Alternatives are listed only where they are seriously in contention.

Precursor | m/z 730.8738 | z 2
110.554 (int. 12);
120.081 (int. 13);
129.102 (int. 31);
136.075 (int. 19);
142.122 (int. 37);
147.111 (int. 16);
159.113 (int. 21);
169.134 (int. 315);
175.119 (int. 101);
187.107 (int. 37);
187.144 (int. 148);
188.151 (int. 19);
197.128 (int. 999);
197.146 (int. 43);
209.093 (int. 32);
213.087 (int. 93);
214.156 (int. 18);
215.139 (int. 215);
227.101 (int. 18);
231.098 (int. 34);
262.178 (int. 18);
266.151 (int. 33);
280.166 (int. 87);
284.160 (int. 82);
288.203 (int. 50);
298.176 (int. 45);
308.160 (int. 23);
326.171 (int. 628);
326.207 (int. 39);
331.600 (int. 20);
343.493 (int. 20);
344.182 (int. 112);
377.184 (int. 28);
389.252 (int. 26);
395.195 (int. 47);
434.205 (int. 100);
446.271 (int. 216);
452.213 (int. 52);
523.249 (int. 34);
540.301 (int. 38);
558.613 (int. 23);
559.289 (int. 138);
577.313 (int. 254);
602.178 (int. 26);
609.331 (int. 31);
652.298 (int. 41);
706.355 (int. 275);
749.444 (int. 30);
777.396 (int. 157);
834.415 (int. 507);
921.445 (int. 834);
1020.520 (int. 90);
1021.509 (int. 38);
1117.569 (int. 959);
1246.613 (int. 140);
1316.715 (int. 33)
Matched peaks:
175.119	y1 +R
288.203	y2 +L
389.252	y3 +T
446.271	y4 +G
577.313	y5 +M
706.355	y6 +E
777.396	y7 +A
834.415	y8 +G
921.445	y9 +S
1020.520	y10 +V
1117.569	y11 +P
559.289	y11²⁺
1246.613	y12 +E
215.139	b2 +IT
344.182	b3 +E
540.301	b5 +PV
197.128	b2-H2O
326.171	b3-H2O
609.331	b6-H2O
187.144	a2
159.113	internal VS-CO
187.107	internal VS
209.093	internal EP-H2O
213.087	internal TE-H2O
227.101	internal EP
231.098	internal TE
266.151	internal PVS-H2O
284.160	internal PVS
Best candidate: ITEPVSGAEMGTLR (prob. 99%)
Mods: none
Elemental formula: C61H105N17O22S
Mass error: -0.7 ppm
Bond coverage: 12 of 13
Protein: Cingulin (CGN, Q9P2M7)
Residues: 23-36
Observed mass: 1459.733 Da

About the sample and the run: Sample species: Homo sapiens. The experiment used HCD for fragmentation.